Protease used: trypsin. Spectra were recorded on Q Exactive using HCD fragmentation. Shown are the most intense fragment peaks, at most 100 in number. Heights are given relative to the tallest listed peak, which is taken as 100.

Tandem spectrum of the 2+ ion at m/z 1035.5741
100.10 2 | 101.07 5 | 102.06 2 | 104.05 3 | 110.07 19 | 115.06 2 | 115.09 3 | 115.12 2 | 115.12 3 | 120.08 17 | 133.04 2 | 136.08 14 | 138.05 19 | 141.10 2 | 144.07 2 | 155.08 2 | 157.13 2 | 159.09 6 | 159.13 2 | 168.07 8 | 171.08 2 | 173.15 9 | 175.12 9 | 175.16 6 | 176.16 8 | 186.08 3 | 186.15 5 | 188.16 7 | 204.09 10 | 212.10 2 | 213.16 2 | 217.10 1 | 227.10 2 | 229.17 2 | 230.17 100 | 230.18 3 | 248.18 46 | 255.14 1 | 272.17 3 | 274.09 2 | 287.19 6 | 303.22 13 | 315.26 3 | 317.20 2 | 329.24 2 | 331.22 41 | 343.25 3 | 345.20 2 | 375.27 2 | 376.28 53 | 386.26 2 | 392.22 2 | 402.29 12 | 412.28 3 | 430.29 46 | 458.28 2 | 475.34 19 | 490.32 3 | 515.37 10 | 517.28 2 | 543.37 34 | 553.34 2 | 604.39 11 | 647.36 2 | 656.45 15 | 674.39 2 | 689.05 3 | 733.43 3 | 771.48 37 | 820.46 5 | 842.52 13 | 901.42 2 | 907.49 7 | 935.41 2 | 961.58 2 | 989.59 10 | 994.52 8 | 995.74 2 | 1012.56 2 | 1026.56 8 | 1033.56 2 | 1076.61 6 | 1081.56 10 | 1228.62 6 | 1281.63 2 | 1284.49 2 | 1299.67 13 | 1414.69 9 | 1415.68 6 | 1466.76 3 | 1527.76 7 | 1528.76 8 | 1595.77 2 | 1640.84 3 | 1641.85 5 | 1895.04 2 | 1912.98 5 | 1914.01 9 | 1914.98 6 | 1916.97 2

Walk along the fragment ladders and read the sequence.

The precursor ion (m/z 1035.5741, charge 2+) has a neutral mass of 2069.134 Da.

y fragments, read from the C-terminus, starting with one water and one proton (19.018):
y1 376.28: +357.26 = K(+229.16)
y2 475.34: +99.06 = V
y3 604.39: +129.05 = E
y4 733.43: +129.04 = E
y5 820.46: +87.03 = S
y6 907.49: +87.03 = S
y7 994.52: +87.03 = S
y8 1081.56: +87.04 = S
y9 1228.62: +147.06 = F
y10 1299.67: +71.05 = A
y11 1414.69: +115.02 = D
y12 1527.76: +113.07 = L/I
y13 1640.84: +113.08 = L/I
The gap from the last y ion to the whole peptide (MH+) is 429.30, which corresponds to an open gap

From a start of one proton (1.007), the b ions read from the N-terminal end:
b1 331.22: +330.21 = T with the terminal +229.16
b2 430.29: +99.07 = V
b3 543.37: +113.08 = L/I
b4 656.45: +113.08 = L/I
b5 771.48: +115.03 = D
b6 842.52: +71.04 = A
b7 989.59: +147.07 = F
b8 1076.61: +87.02 = S
b? 1466.76: +390.15 = an open gap
Delta mass, final b ion to full peptide (MH+ minus water): 585.37 = an open gap

This spectrum was matched to (tmt)-TVILDAFSSSSEEVK(tmt), which has a computed mass of 2069.130 Da. The steps do not tell L from I, so the letters chosen there are not shown by the ladders.

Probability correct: 99%
Explained peaks:
y1 376.28
y2 475.34
y3 604.39
y4 733.43
y5 820.46
y6 907.49
y7 994.52
y8 1081.56
y9 1228.62
y10 1299.67
y11 1414.69
y12 1527.76
y13 1640.84
b1 331.22
b2 430.29
b3 543.37
b4 656.45
b5 771.48
b6 842.52
b7 989.59
b8 1076.61
b12 1466.76
b2-H2O 412.28
a1 303.22
a2 402.29
a3 515.37
precursor-H2O^2 1026.56
VI internal 213.16
immonium E 102.06
immonium F 120.08
whole tag 230.17
y12 iso1 1528.76